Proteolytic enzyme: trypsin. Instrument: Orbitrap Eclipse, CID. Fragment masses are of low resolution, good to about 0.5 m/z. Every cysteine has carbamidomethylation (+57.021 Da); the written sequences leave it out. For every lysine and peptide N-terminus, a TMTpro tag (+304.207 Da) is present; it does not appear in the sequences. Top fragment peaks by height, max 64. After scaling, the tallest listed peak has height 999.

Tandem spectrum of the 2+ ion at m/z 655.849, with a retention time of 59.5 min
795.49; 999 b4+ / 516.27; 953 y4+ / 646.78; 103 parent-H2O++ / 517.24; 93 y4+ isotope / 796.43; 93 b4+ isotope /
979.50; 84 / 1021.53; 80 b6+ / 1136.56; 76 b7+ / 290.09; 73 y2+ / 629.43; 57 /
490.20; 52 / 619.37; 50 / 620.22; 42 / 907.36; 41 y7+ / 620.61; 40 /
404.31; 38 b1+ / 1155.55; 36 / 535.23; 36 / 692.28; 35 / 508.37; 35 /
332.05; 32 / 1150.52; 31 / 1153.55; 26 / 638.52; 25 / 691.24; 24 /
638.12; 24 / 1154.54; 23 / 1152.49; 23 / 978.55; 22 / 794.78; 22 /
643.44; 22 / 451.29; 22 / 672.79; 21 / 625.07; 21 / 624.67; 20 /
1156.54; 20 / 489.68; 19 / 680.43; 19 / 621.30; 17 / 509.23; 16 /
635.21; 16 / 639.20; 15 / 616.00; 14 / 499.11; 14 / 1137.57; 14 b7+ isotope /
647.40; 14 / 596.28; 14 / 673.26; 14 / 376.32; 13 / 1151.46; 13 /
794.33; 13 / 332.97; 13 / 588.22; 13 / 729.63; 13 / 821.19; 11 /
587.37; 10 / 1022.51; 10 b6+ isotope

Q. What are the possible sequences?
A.
* VLYDPEDR, probability 0.99

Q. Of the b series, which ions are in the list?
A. b1, b4, b6 and b7.

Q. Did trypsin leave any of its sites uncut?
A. It has none.

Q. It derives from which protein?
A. 10 kDa chaperonin (KY5_3033c, A0A291Q8K8), residues 81 to 88.